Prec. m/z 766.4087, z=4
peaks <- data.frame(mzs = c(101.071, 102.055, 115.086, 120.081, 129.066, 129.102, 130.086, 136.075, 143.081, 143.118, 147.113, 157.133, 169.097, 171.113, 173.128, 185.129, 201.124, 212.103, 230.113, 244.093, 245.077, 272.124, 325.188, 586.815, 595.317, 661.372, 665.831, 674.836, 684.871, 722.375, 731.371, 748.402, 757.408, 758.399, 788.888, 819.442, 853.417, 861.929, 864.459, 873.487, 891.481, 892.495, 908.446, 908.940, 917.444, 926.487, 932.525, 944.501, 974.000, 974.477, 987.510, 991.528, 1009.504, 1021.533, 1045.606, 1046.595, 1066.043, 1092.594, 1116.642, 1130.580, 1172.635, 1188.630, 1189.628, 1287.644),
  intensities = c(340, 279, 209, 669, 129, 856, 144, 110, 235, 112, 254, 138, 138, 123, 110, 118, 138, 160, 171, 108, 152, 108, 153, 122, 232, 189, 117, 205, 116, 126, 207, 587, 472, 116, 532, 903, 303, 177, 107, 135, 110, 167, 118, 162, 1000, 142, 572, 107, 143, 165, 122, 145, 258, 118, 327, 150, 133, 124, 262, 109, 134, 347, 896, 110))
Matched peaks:
m/z 917.444: b16²⁺
m/z 819.442: y8
m/z 129.102: y1-H2O
m/z 748.402: y7
m/z 932.525: y9
m/z 788.888: b14²⁺
m/z 101.071: imm. Q
m/z 1045.606: y10
m/z 853.417: b15²⁺
m/z 102.055: imm. E
m/z 1116.642: y11
m/z 1009.504: b18²⁺
m/z 147.113: y1
m/z 731.371: b13²⁺
m/z 674.836: b12²⁺
m/z 661.372: y6
m/z 892.495: y17-H2O²⁺
m/z 908.940: b16-NH3²⁺
m/z 245.077: internal DE
m/z 130.086: y1-NH3
m/z 201.124: internal SL
m/z 157.133: internal LA-CO
m/z 1066.043: b19²⁺
m/z 722.375: b13-H2O²⁺
m/z 908.446: b16-H2O²⁺
m/z 1021.533: precursor³⁺
m/z 185.129: internal LA
m/z 665.831: b12-H2O²⁺
m/z 173.128: internal SL-CO
m/z 1130.580: b10
m/z 244.093: internal DQ
Rank 1: SMKLKDQLADMSLDEQIALLASNGMLVK
Probability correct: 0.90
Modifications: none
Calculated mass: 3061.5862 Da
Matched intensity: 58%
Bonds covered: 13 of 27
Protein match: Arsenate reductase and related (Amuc_0237, B2UMD1)
Residues: 67-94
Protein's organism: Akkermansia muciniphila
Stretches of unproven order: S1-D10, M11-S12, N23-V27

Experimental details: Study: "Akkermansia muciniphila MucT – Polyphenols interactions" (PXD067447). Organism(s): Akkermansia muciniphila ATCC BAA-835. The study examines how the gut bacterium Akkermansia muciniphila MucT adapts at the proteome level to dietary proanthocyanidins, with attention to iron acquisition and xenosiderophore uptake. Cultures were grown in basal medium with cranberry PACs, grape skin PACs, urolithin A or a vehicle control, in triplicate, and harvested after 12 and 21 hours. Sample conditions: strain: MucT (ATCC BAA-835); material: cells; medium: basal medium; treatment: vehicle control; time: 21 h. Digested with trypsin. MS instrument: Orbitrap Exploris 480 | fragmentation: HCD.